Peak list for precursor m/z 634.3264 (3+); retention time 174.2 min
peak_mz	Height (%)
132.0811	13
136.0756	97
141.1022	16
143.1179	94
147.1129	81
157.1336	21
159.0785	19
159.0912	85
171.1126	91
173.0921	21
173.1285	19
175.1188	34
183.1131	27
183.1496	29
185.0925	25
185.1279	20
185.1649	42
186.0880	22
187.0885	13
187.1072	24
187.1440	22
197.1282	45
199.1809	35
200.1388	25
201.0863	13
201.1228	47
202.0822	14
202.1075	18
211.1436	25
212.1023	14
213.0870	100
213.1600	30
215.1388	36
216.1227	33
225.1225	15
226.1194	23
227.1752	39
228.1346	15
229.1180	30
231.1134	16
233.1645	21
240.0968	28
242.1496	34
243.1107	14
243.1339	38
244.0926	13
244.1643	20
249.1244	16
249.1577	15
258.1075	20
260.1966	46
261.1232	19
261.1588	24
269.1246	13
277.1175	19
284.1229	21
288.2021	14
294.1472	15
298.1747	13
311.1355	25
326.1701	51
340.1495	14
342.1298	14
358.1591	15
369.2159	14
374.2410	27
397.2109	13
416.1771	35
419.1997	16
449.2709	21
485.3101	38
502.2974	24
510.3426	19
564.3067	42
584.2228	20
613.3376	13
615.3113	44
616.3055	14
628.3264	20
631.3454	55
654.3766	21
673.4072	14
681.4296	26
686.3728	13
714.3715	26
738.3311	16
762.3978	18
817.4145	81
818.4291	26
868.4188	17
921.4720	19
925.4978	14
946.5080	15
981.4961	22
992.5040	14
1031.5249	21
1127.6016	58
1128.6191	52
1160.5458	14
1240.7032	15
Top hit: IVTAQDLEDVWEQNLK
P(correct): 99%
Runners-up: n/a
PTMs: none; Precursor mass error: -0.2 ppm; Explained intensity: 19%; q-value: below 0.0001; Species: Danio rerio
Identified fragments:
147.1129,y1
260.1966,y2
374.2410,y3
502.2974,y4
631.3454,y5
817.4145,y6
1031.5249,y8
1160.5458,y9
213.1600,b2
628.3264,b6
613.3376,y5-H2O
185.1649,a2
159.0912,immonium W

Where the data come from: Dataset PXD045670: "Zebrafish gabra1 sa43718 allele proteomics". The origin of the sample is Danio rerio. Recorded for this sample: material: whole brain homogenate. Proteolysis: trypsin. The spectra were recorded on Q Exactive.